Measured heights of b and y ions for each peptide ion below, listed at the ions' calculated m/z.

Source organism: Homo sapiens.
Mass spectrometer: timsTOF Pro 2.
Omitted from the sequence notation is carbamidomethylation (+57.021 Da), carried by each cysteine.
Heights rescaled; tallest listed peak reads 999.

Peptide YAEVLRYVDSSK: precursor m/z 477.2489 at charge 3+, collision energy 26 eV
234.145 288 y2
235.108 300 b2
321.177 332 y3
364.150 151 b3
436.204 271 y4
484.264 335 y8++
533.798 303 y9++
598.320 393 y10++
598.801 208 b10++
633.838 999 y11++
698.336 225 y6
854.437 81 y7
895.467 73 b7
967.521 125 y8
1066.589 147 y9

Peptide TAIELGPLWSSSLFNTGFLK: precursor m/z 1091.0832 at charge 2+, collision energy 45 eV
415.219 598 b4
464.287 566 y4
528.303 751 b5
565.334 185 y5
585.324 999 b6
679.377 796 y6
795.461 363 b8
826.446 375 y7
939.530 388 y8
981.540 604 b9
1026.562 522 y9
1068.572 414 b10
1113.594 242 y10
1155.604 452 b11
1200.626 732 y11
1242.636 242 b12
1355.721 331 b13
1386.705 229 y12
1502.789 554 b14
1596.842 516 y14
1653.864 185 y15

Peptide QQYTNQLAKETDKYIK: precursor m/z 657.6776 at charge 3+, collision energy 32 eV
548.306 294 y9++
551.355 198 y4
604.848 439 y10++
653.325 633 b11++
725.899 286 y12++
763.337 233 b6
776.422 999 y13++
857.954 305 y14++
912.960 389 b15++
1024.567 133 y8
1095.604 34 y9

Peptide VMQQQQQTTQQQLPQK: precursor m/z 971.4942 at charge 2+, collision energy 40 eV
372.224 999 y3
485.308 395 y4
487.233 354 b4
613.367 468 y5
615.292 527 b5
741.425 395 y6
743.350 472 b6
869.484 363 y7
871.409 604 b7
970.532 400 y8
972.457 640 b8
1071.579 272 y9
1073.504 177 b9
1199.638 232 y10
1327.696 209 y11
1329.622 272 b11
1455.755 223 y12
1457.680 109 b12
1570.764 331 b13

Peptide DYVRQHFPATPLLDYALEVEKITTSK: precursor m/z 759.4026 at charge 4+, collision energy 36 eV
400.196 786 b6++
436.240 748 y4
473.730 696 b7++
517.790 290 y9++
534.267 535 b4
549.324 528 y5
574.332 786 y10++
608.299 509 b10++
609.851 644 y11++
662.326 541 b5
677.419 844 y6
691.382 999 y12++
713.367 844 b12++
799.385 425 b6
805.438 322 y14++
806.462 683 y7
827.423 522 b14++
861.980 599 y15++
905.530 522 y8
908.954 580 b15++
910.506 844 y16++
946.453 271 b7
961.030 174 y17++
996.549 593 y18++
1034.573 354 y9
1045.075 864 y19++
1065.536 838 b18++
1115.071 490 b19++
1118.609 142 y20++
1218.694 374 y11

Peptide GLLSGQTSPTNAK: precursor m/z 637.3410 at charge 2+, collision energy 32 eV
371.229 903 b4
530.293 653 y5
617.325 596 y6
718.373 471 y7
744.389 375 b8
903.453 797 y9
990.485 788 y10
1103.569 999 y11

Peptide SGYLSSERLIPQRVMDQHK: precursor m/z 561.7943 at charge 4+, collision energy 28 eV
284.172 191 y2
308.124 999 b3
412.230 259 y3
421.208 359 b4
440.712 387 b8++
497.254 339 b9++
569.793 379 y9++
626.335 381 y10++
658.298 71 y5
682.877 259 y11++
757.366 222 y6
868.965 236 y14++
880.416 302 b8
912.481 219 y15++
913.467 290 y7
969.023 307 y16++
980.999 85 b17++
993.500 259 b9

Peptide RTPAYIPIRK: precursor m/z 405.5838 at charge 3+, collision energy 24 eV
303.214 187 y2
416.298 241 y3
426.246 567 b4
513.351 999 y4
589.309 537 b5
626.435 187 y5
702.393 231 b6
789.498 185 y6
912.530 206 b8